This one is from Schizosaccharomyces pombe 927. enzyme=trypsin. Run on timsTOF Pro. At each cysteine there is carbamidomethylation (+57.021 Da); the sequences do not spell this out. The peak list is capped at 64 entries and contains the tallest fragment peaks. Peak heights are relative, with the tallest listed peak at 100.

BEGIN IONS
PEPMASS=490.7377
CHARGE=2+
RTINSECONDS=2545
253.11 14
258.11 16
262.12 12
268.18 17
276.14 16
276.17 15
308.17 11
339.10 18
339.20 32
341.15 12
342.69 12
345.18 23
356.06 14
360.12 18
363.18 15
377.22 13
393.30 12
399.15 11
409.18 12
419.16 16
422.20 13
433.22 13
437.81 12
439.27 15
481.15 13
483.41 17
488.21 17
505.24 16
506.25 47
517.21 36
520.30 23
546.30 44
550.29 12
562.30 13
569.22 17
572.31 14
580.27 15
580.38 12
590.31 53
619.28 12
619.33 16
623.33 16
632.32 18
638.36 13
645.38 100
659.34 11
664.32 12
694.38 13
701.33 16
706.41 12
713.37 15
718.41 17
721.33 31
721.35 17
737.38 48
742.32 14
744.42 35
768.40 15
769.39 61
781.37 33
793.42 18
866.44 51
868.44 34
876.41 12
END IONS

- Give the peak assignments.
  363.18 → y3
590.31 → y5
737.38 → y6
866.44 → y7
345.18 → y3-H2O
572.31 → y5-H2O

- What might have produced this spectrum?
  NEFNIESK
Probability: 95%

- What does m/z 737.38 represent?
  m/z 737.38 is assigned as y6, that is, the last 6 residues (FNIESK), charge 1+.

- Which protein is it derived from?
  GTP-binding protein ypt3 (ypt3, P17610), residues 33 to 40.